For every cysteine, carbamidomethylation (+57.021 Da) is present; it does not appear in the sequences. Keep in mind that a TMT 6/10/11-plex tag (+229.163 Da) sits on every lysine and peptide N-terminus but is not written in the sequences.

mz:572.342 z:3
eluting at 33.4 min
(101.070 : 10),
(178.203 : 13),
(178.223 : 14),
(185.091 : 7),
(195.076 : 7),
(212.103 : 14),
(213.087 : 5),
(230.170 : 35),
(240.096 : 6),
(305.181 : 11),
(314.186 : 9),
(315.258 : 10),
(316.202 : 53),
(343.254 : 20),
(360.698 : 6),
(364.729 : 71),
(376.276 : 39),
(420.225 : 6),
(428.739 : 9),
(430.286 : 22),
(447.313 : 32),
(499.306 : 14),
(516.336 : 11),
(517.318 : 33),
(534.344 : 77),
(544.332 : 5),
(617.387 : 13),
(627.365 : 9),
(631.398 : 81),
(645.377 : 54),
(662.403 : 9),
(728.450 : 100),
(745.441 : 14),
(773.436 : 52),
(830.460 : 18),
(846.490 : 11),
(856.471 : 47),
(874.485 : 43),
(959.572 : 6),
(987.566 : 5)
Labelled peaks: 728.45: y5 | 631.40: y4 | 534.34: y3 | 364.73: y5 2+ | 645.38: b4 | 316.20: y4 2+ | 773.44: b5 | 856.47: b6-H2O | 874.49: b6 | 376.28: y1 | 230.17: tag ion | 517.32: b3 | 447.31: y2 | 430.29: b2 | 343.25: b1 | 499.31: b3-H2O | 745.44: a5 | 516.34: y3-H2O | 846.49: a6 | 101.07: Imm-Q | 315.26: a1 | 627.37: b4-H2O | 185.09: internal PS | 959.57: a7 | 987.57: b7
Top candidate: ISSQQTIPPSAK, very strong, 99%
Modifications: only the fixed ones
Theoretical neutral mass: 1714.0031 Da
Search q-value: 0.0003
From protein: Isocitrate dehydrogenase [NAD] subunit gamma 1, mitochondrial (Idh3g, P70404)
Protein's organism: Mus musculus
Peptide ends: one end was not made by the enzyme
Residues whose order the peaks leave open: none

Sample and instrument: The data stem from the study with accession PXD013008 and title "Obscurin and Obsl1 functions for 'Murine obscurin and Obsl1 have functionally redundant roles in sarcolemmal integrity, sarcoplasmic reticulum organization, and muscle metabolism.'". Origin (species): Mus musculus. Recorded for this sample: run type: fraction series; material: tibialis anterior muscle. Digestion was done with trypsin. Measured on LTQ Orbitrap Elite (HCD).